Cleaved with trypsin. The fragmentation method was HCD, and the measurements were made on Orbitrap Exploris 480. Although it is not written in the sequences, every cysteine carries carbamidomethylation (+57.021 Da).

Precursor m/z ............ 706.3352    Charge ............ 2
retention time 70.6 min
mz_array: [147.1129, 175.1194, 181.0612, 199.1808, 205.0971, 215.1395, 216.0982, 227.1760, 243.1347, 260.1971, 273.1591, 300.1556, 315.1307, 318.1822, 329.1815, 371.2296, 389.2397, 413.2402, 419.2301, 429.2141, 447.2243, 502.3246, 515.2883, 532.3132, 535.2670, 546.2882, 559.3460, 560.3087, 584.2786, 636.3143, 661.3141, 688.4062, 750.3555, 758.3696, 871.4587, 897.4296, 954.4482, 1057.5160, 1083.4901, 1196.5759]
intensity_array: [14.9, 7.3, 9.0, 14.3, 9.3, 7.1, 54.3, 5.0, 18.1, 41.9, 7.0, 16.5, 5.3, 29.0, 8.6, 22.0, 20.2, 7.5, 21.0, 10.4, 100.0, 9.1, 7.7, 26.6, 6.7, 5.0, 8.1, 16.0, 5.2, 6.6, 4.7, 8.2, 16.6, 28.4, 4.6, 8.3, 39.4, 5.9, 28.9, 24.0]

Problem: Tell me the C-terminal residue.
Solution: R (arginine).

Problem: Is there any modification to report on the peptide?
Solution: Negative.

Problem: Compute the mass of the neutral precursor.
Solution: 1410.656 Da, obtained as 2 × (m/z − 1.00728).

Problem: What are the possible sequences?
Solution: SQLEGFNTSCLR (almost certain)

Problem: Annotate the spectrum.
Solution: int. LEGF = 447.2243, b2 = 216.0982, y8 = 954.4482, y9 = 1083.4901, y10 = 1196.5759, y6 = 750.3555, int. LEG = 300.1556, b3 = 329.1815, y7 = 897.4296, y1 = 175.1194, y4 = 535.2670, y5 = 636.3143

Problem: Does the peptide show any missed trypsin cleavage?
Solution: It has none.

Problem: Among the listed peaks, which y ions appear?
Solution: y1, y4, y5, y6, y7, y8, y9 and y10.

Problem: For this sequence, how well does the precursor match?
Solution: Error -0.2 ppm vs. calculated m/z 706.3354.